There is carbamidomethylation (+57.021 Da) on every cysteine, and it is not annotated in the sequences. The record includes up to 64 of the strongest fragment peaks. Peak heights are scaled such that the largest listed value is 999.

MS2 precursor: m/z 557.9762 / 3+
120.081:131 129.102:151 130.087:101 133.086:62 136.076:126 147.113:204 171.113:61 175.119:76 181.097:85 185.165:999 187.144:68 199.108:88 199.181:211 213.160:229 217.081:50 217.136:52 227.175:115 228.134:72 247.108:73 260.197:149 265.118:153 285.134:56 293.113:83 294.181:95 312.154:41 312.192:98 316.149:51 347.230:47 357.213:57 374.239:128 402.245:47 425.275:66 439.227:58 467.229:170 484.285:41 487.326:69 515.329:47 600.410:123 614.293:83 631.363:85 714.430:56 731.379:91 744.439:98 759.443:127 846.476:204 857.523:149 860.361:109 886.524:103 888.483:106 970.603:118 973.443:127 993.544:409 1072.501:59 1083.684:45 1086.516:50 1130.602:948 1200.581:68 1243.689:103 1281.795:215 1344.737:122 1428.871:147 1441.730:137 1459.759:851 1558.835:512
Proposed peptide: LVDTIHFMDILNLK
Reliability: 99%
Not ruled out: none
Calculated mass: 1670.9066 Da
Explained intensity: 63%
Backbone bonds with an ion: 12 of 13
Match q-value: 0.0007
Observed mass: 1670.907 Da
Order not fixed by the main ion series: M8-D9
Peak assignments: 147.113 y1 +K, 260.197 y2 +L, 374.239 y3 +N, 487.326 y4 +L, 600.410 y5 +I, 846.476 y7 +MD, 993.544 y8 +F, 1130.602 y9 +H, 1243.689 y10 +I, 1344.737 y11 +T, 1459.759 y12 +D, 1558.835 y13 +V, 213.160 b2 +LV, 1072.501 b9, 129.102 y1-H2O, 130.087 y1-NH3, 357.213 y3-NH3, 185.165 a2, 199.181 int(IL-CO), 217.081 int(DT), 227.175 int(IL), 228.134 int(LN), 285.134 int(HF), 316.149 int(VDT), 120.081 immonium F

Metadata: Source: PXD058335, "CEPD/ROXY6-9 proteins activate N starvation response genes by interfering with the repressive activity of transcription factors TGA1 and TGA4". The origin of the sample is Arabidopsis thaliana. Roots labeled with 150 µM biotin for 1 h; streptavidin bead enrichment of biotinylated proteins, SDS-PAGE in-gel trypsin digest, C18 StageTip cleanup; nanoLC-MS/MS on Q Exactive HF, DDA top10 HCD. Experimental condition: strain: Col-0; material: root; treatment: biotin 150 µM, 1 h; extract: streptavidin pull-down of biotinylated proteins. The enzyme used for digestion was trypsin. Tandem mass spectra were obtained on Q Exactive HF. Multiply charged fragments may be listed at their singly charged m/z, since the data were charge-deconvoluted.